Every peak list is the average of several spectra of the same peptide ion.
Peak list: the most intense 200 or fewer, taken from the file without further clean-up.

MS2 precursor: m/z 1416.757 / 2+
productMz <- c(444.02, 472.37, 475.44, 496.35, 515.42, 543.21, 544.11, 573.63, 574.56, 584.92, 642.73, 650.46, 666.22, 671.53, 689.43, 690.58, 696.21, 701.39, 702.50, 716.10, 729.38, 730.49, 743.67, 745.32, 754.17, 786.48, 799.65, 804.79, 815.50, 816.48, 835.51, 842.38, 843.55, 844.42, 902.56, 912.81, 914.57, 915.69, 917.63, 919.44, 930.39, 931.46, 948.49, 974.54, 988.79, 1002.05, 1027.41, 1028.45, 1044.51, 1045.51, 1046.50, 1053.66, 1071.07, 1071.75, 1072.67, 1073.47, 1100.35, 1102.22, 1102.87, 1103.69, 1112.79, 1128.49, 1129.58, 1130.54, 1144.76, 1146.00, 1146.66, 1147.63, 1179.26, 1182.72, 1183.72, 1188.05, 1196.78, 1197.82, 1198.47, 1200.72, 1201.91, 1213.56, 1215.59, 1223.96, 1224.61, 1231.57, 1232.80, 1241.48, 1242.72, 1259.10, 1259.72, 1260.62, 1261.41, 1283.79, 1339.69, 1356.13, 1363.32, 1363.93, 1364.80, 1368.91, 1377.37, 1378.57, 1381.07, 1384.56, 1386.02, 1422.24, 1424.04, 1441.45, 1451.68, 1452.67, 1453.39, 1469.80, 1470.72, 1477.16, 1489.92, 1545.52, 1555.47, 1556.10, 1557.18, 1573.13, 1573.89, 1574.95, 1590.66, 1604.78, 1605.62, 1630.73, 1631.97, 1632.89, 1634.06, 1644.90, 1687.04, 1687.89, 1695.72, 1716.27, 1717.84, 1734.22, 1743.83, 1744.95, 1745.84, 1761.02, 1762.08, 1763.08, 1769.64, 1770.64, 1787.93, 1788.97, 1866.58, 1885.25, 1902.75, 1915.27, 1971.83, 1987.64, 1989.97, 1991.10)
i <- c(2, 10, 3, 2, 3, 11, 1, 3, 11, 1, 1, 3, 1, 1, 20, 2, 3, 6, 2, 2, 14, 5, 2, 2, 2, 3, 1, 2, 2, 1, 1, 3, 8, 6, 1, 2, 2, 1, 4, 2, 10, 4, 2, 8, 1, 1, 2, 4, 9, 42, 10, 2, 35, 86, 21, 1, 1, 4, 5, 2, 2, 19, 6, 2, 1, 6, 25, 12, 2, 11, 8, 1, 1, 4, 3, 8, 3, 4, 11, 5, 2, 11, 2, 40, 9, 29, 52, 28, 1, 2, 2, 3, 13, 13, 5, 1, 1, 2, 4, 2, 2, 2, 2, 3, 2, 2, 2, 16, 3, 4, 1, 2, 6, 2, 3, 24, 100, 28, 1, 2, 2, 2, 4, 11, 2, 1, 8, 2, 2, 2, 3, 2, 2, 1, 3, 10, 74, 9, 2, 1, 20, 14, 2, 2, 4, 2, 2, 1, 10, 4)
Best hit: (tmt)-IEAWNSDTLPIYEPGLDDVVK(tmt)
Match confidence: near certain, 99%
Formula: C124[13C]8H204N26[15N]2O40; Calculated mass: 2831.4999 Da; Matched intensity: 71%; Residues whose order the peaks leave open: I1-E2, P10-I11, L16-D17, V20-K21
Ions assigned:
| m/z | ion |
|---|---|
| 1573.89 | y12 |
| 1071.75 | y8 |
| 1762.08 | b13 |
| 1259.72 | b9 |
| 1045.51 | b7 |
| 1241.48 | b9-H2O |
| 1260.62 | b9+i |
| 1574.95 | y12+i |
| 1146.66 | b8 |
| 1072.67 | y8+i |
| 689.43 | y4 |
| 1787.93 | y14 |
| 1128.49 | b8-H2O |
| 1469.80 | b11 |
| 729.38 | b4 |
| 1788.97 | y14+i |
| 1363.93 | y10 |
| 1147.63 | b8+i |
| 1632.89 | b12 |
| 543.21 | b3 |
| 1182.72 | y9-H2O |
| 574.56 | y3 |
| 1231.57 | a9 |
| 930.39 | b6 |
| 1046.50 | b7+i |
| 472.37 | b2 |
| 1989.97 | y16 |
| 1763.08 | b13+i |
| 1183.72 | y9-H2O+i |
| 974.54 | y7 |
| 1200.72 | y9 |
| 1687.04 | y13 |
| 843.55 | b5 |
| 701.39 | a4 |
| 1364.80 | y10+i |
| 730.49 | b4+i |
| 931.46 | b6+i |
| 917.63 | y6 |
| 1991.10 | y16+i |
| 1028.45 | b7-NH3 |
| 475.44 | y2 |
| 1470.72 | b11+i |
| 786.48 | y5-H2O |
| 515.42 | a3 |
| 1201.91 | y9+i |
| 1027.41 | b7-H2O |
| 815.50 | a5 |
| 1053.66 | y8-H2O |
| 690.58 | y4+i |
| 1339.69 | b10-NH3 |
| 1687.89 | y13+i |
| 1634.06 | b12+i |
| 544.11 | b3+i |

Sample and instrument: The sample is from Zea mays. Fragmentation was done with CID. Fragments were measured at unit resolution, so match them within 0.5 m/z.